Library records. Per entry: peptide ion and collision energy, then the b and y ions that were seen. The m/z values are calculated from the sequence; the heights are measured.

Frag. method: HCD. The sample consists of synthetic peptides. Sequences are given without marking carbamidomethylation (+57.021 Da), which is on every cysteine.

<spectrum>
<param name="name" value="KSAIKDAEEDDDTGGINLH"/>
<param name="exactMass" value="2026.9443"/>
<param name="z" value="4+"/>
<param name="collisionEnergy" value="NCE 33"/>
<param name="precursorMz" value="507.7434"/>
<moz>156.08 216.13 248.65 269.16 277.16 287.17 305.67 322.19 356.19 357.71 383.20 400.26 422.23 486.75 496.29 528.35 544.27 553.31 601.78 610.33 643.38 659.29 711.38 714.41 843.46 972.50</moz>
<intensity>100 4 8 19 4 3 5 2 4 3 42 13 4 6 12 4 16 21 28 32 3 24 2 2 3 1</intensity>
<label>"y1" "b2" "y4++" "y2" "y5++" "b3" "y6++" "b6++" "y7++" "b7++" "y3" "b4" "b8++" "b9++" "y4" "b5" "b10++" "y5" "b11++" "y6" "b6" "b12++" "y7" "b7" "b8" "b9"</label>
</spectrum>

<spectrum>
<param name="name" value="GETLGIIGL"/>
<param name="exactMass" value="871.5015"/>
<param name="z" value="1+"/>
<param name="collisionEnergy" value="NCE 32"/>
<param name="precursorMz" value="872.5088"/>
<moz>187.07 288.12 302.21 401.20 458.22 571.31</moz>
<intensity>17 70 42 33 91 100</intensity>
<label>"b2" "b3" "y3" "b4" "b5" "b6"</label>
</spectrum>

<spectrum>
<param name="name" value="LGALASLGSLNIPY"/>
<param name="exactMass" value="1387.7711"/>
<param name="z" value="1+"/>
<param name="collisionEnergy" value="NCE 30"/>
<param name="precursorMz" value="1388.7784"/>
<moz>242.15 279.13 355.23 426.27 513.30 626.39 683.41 770.44 883.52 997.57 1110.65</moz>
<intensity>20 42 19 40 53 39 22 45 26 92 100</intensity>
<label>"b3" "y2" "b4" "b5" "b6" "b7" "b8" "b9" "b10" "b11" "b12"</label>
</spectrum>

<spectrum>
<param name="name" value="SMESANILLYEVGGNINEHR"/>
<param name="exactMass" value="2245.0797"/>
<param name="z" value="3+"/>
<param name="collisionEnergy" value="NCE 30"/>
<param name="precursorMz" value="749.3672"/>
<moz>175.12 219.08 312.18 348.12 420.21 441.22 448.72 498.25 555.26 562.78 620.23 644.31 668.35 700.85 733.32 757.39 782.39 813.93 839.41 870.96 896.43 906.47 949.99 959.49 995.50 1014.51 1124.54 1287.61 1400.69 1513.78</moz>
<intensity>13 46 14 12 3 4 7 8 14 2 2 19 4 13 4 19 8 7 28 9 100 7 13 3 50 17 44 52 32 11</intensity>
<label>"y1" "b2" "y2" "b3" "y7++" "y3" "y8++" "y9++" "y4" "y10++" "b6" "y11++" "y5" "y12++" "b7" "y13++" "y6" "y14++" "y7" "y15++" "y8" "y16++" "y17++" "b9" "y9" "y18++" "y10" "y11" "y12" "y13"</label>
</spectrum>

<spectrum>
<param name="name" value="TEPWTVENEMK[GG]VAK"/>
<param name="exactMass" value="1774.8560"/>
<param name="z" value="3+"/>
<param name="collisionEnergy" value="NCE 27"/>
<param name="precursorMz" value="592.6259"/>
<moz>147.11 159.11 218.15 231.10 317.22 345.70 410.22 467.24 531.77 559.36 581.30 631.82 690.40 724.86 773.39 819.44 933.48 1062.52 1161.59 1262.64</moz>
<intensity>12 1 11 47 9 3 2 5 2 15 2 5 17 11 100 7 13 14 10 22</intensity>
<label>"y1" "y3++" "y2" "b2" "y3" "y5++" "y6++" "y7++" "y8++" "y4" "y9++" "y10++" "y5" "y11++" "y12++" "y6" "y7" "y8" "y9" "y10"</label>
</spectrum>

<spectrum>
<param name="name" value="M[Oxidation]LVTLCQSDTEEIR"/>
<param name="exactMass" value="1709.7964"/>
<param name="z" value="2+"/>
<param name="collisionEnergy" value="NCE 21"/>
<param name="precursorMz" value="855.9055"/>
<moz>175.12 261.13 288.20 360.20 417.25 461.24 574.33 647.34 676.31 725.85 734.36 762.36 849.39 862.42 977.45 1137.48 1250.57 1351.62 1450.68</moz>
<intensity>8 47 14 90 8 32 28 10 7 38 17 8 40 6 35 100 37 95 19</intensity>
<label>"y1" "b2" "y2" "b3" "y3" "b4" "b5" "y5" "y11++" "y12++" "b6" "y6" "y7" "b7" "y8" "y9" "y10" "y11" "y12"</label>
</spectrum>

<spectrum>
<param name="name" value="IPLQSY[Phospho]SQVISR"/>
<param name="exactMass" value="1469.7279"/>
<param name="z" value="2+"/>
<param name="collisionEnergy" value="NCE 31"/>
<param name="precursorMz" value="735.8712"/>
<moz>175.12 211.14 262.15 324.23 375.24 452.29 474.30 539.32 574.26 602.36 630.80 679.33 689.39 782.35 932.42 997.44 1019.46 1096.51 1147.51 1209.59 1260.60 1357.65</moz>
<intensity>4 24 12 5 12 6 6 1 9 3 6 100 10 1 10 1 46 4 6 1 21 5</intensity>
<label>"y1" "b2" "y2" "b3" "y3" "b4" "y4" "b5" "y9++" "y5" "y10++" "y11++" "y6" "b6" "y7" "b8" "y8" "b9" "y9" "b10" "y10" "y11"</label>
</spectrum>

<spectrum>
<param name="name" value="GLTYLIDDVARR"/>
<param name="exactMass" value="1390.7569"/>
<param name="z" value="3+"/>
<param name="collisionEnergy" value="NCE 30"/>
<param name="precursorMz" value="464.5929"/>
<moz>171.11 175.12 251.17 272.16 308.68 366.19 422.74 479.28 501.33 560.81 611.33 731.38 844.46</moz>
<intensity>15 9 18 8 24 8 35 91 6 67 100 3 2</intensity>
<label>"b2" "y1" "y4++" "b3" "y5++" "y6++" "y7++" "y8++" "y4" "y9++" "y10++" "y6" "y7"</label>
</spectrum>

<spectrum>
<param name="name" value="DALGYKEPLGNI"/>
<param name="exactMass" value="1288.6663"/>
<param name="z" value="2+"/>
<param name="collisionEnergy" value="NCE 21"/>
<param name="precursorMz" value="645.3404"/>
<moz>132.10 187.07 246.14 300.16 303.17 357.18 416.25 437.72 467.26 494.26 495.77 513.30 520.24 522.77 552.31 579.79 587.83 642.35 648.34 770.44 777.38 874.43 933.50 987.51 990.53 1044.54 1103.61 1158.58</moz>
<intensity>10 36 23 53 25 30 1 3 1 4 2 28 23 7 53 44 1 10 5 39 26 3 30 39 100 28 8 14</intensity>
<label>"y1" "b2" "y2" "b3" "y3" "b4" "y4" "b8++" "y8++" "b9++" "y9++" "y5" "b5" "b10++" "y10++" "b11++" "y11++" "y6" "b6" "y7" "b7" "b8" "y8" "b9" "y9" "b10" "y10" "b11"</label>
</spectrum>